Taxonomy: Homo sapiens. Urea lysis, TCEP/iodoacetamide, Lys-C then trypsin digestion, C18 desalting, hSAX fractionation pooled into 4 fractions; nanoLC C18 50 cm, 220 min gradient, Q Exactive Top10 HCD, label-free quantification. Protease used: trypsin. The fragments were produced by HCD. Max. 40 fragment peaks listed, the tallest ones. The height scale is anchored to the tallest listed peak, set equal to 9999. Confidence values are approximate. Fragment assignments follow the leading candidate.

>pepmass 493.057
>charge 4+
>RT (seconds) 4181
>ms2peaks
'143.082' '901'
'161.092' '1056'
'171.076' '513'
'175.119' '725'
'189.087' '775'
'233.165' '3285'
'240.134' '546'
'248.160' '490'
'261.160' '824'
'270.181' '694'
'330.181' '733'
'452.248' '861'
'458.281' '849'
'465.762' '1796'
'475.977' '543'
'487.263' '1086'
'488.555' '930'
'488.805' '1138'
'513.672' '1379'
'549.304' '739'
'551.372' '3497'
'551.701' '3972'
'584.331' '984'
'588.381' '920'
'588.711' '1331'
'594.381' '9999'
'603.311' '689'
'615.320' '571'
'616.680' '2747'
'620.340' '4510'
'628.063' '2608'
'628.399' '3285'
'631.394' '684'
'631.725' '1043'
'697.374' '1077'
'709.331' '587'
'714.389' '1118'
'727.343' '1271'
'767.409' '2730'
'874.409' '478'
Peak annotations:
m/z 175.119: y1 +R
m/z 458.281: y7 2+
m/z 475.977: y11 3+
m/z 513.672: y12 3+ +L
m/z 594.381: y14 3+ +EL
m/z 628.063: y15 3+ +T
m/z 189.087: b2 +ST
m/z 171.076: b2-H2O
m/z 161.092: a2
m/z 488.555: parent-H2O 4+
m/z 488.805: parent-NH3 4+
m/z 628.399: y15 3+ 13C
ID: STELLIRKLPFQRLVR, 90%
PTMs: none
Elemental formula: C90H157N27O22
Calculated monoisotopic mass: 1968.1996 Da
Explained intensity: 37%
Observed mass: 1968.199 Da
Stretches of unproven order: E3-L4, I6-L9, P10-V15